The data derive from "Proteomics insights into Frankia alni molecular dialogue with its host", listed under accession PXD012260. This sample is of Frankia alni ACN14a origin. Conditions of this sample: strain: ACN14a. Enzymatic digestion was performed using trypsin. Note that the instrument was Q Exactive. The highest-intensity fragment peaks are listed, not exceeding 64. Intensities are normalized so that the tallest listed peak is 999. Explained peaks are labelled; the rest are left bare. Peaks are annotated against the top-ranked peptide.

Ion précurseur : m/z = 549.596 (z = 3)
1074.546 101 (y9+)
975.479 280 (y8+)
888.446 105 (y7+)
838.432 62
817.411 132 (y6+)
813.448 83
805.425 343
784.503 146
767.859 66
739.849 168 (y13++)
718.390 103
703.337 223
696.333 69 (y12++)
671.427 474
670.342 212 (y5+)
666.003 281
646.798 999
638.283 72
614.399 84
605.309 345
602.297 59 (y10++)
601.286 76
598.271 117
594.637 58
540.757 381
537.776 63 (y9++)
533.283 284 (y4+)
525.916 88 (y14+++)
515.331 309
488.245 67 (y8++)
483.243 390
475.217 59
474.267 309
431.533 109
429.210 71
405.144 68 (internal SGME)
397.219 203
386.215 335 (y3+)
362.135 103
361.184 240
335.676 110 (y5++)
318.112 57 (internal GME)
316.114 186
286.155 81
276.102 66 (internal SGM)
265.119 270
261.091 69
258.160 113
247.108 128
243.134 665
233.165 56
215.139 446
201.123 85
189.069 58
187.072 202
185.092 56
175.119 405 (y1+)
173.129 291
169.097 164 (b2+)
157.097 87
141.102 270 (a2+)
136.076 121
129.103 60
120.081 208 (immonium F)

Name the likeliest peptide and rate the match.
APSGMEVSAFHFPNR (prob. 0.99)
Likely co-fragmented peptide: EYSLMLGER/2 at m/z 549.27, with y3+ 361.184, y4+ 474.267, y5+ 605.309, y6+ 718.390, y7+ 805.425